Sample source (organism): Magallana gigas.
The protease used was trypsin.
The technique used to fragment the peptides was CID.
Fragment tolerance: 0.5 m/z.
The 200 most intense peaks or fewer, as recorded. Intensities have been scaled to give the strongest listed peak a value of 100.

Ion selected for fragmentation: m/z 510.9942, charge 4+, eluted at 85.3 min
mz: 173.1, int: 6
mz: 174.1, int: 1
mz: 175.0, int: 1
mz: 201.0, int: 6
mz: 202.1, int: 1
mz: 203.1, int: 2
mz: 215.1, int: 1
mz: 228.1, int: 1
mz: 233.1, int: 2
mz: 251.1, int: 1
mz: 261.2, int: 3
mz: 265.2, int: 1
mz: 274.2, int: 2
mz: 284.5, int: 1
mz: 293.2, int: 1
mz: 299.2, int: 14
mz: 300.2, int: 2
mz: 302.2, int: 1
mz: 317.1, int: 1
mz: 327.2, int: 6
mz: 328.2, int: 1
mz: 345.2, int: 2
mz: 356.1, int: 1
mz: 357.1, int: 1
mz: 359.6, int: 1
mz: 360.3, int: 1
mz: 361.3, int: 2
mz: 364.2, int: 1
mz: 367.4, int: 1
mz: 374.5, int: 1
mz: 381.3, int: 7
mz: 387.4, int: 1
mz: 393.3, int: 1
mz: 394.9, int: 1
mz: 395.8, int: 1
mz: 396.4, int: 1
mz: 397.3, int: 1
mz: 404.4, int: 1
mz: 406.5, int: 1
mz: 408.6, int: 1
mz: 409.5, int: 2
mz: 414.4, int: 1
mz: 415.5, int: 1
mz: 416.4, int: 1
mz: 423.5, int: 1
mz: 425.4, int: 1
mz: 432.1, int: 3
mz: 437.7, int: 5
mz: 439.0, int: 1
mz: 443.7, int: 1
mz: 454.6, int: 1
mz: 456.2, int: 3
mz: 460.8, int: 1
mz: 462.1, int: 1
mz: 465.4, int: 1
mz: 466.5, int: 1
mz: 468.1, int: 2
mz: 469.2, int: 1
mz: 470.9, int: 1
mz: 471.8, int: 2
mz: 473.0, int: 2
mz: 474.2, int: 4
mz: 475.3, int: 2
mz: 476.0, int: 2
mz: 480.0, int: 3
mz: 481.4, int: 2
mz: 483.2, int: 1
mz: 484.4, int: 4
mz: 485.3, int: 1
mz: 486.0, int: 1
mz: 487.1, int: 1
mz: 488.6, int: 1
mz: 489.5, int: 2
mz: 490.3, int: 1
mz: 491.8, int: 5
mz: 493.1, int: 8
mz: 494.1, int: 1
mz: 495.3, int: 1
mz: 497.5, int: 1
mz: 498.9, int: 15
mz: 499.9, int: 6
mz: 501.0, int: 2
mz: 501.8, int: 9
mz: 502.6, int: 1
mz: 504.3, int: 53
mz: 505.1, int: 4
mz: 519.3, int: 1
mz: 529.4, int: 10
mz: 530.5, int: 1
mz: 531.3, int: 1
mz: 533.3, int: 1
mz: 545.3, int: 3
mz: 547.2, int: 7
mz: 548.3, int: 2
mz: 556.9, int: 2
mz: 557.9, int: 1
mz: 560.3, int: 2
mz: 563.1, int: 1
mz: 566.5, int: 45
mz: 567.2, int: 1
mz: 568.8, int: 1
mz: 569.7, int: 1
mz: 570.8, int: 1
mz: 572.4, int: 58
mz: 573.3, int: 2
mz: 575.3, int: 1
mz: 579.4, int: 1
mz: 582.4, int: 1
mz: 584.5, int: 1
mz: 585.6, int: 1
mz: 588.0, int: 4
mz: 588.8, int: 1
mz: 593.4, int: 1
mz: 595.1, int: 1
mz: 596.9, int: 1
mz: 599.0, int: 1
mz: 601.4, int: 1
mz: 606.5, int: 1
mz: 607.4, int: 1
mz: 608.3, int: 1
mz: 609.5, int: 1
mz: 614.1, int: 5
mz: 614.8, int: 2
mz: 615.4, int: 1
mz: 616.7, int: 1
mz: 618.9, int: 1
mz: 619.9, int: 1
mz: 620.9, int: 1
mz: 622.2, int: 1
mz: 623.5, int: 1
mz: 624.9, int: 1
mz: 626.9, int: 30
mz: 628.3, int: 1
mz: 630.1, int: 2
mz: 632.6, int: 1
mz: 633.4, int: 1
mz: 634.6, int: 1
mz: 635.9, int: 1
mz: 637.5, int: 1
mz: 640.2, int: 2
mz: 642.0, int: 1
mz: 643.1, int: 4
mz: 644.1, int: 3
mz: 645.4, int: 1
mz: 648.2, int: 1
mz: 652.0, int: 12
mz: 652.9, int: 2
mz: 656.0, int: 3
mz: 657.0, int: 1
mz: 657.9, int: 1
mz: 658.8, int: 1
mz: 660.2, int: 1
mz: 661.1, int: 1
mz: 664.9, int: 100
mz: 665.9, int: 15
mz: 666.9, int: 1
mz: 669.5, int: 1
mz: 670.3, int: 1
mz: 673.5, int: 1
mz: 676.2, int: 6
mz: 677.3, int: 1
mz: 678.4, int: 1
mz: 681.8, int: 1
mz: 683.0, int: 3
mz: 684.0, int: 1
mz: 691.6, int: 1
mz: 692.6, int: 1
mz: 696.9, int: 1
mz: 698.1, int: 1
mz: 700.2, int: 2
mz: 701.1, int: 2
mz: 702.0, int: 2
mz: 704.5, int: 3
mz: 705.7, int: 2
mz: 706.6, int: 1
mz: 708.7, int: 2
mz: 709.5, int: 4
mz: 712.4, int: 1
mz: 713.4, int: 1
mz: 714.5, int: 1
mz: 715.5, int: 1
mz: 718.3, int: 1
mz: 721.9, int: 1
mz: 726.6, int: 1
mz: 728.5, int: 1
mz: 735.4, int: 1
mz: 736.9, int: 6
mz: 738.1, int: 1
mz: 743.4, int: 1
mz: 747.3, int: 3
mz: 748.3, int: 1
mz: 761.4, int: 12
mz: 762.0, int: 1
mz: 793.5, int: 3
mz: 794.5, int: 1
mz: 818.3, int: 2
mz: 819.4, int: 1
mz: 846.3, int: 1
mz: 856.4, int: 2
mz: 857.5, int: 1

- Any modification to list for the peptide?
  No reportable modification.

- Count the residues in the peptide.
  Length: 16 residues.

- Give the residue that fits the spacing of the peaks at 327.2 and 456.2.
  A gap of 129.0 fits glutamate (E), residue mass 129.0.

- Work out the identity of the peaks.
  736.9 = y12++, 793.5 = y13++, 572.4 = y14+++, 626.9 = y15+++, 327.2 = b2+, 456.2 = b3+, 640.2 = b5+, 566.5 = y14-H2O+++, 299.2 = a2+, 529.4 = y8++ or y13+++

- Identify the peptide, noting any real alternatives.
    YYEIASEKDFFEESKR [strong]

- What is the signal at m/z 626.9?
  The identity of the m/z 626.9 peak is y15+++: the last 15 residues (YEIASEKDFFEESKR), charge 3+.

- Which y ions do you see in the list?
  y12, y13, y14 and y15.